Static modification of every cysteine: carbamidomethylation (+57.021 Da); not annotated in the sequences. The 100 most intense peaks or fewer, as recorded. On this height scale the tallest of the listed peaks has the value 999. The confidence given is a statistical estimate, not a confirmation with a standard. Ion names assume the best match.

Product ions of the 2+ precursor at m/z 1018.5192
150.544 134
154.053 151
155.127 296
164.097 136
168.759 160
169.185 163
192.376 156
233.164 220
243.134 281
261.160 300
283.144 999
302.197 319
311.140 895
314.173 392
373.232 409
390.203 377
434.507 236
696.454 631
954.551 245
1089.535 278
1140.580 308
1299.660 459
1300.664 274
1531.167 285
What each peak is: 283.144 = a(2)+, 311.140 = b(2)+, 696.454 = y(6)+, 1299.660 = y(11)+, 373.232 = y(3)+, 314.173 = internal LEA, 390.203 = internal FLE, 302.197 = y(2)+, 261.160 = internal FL, 155.127 = y(1)+, 243.134 = internal LE, 1300.664 = y(11)+ M+1, 954.551 = y(8)+, 233.164 = internal FL-CO
Possible peptides:
1. YFLEALCGQEEPLLAFK[+8.0142], 90%
Error: +1.1 ppm | Order not fixed by the main ion series: Y1-F2, L3-L6, C7-Q9, P12-L14

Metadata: Sample origin: Homo sapiens. Conditions of this sample: strain: HEK293; material: cells; extract: streptavidin pulldown; silac mix: light naive cells vs heavy SBP-tagged eIF4A1-expressing cells. Protease used: trypsin. Data acquired on Q Exactive.